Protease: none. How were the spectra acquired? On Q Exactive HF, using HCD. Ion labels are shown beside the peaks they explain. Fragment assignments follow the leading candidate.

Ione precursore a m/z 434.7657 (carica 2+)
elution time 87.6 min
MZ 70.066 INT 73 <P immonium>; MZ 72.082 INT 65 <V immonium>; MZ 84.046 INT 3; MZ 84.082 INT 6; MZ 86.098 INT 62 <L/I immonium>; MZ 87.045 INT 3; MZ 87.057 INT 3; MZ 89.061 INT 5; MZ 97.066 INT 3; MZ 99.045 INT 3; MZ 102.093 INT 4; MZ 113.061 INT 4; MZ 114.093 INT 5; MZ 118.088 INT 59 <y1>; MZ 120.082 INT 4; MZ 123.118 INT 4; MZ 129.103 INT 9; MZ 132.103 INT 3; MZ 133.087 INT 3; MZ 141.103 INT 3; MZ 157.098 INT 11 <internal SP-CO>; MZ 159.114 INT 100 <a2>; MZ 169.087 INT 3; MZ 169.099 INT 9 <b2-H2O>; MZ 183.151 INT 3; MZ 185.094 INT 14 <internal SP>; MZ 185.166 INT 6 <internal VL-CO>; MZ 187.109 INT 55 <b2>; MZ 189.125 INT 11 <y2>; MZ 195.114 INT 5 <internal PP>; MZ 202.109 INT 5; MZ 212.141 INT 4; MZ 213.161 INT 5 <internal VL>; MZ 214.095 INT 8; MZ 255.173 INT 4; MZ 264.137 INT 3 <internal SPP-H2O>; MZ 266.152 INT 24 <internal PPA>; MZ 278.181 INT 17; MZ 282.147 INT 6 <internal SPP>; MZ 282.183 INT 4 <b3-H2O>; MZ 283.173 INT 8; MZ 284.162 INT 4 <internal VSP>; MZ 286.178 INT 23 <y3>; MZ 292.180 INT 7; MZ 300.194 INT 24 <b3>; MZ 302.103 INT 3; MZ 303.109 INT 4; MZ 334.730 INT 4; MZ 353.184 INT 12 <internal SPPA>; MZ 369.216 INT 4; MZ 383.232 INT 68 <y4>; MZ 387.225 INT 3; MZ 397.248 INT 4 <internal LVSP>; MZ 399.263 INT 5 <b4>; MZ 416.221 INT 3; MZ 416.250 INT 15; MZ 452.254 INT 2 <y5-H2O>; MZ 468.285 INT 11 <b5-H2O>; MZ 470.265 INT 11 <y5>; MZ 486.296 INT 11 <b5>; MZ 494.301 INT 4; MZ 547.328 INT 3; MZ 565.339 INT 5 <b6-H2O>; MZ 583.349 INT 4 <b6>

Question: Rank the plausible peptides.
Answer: SVLVSPPAV [fairly confident, 90%]; ALTPSLPGL [doubtful, 5%]
The fragments do not clearly separate these candidates.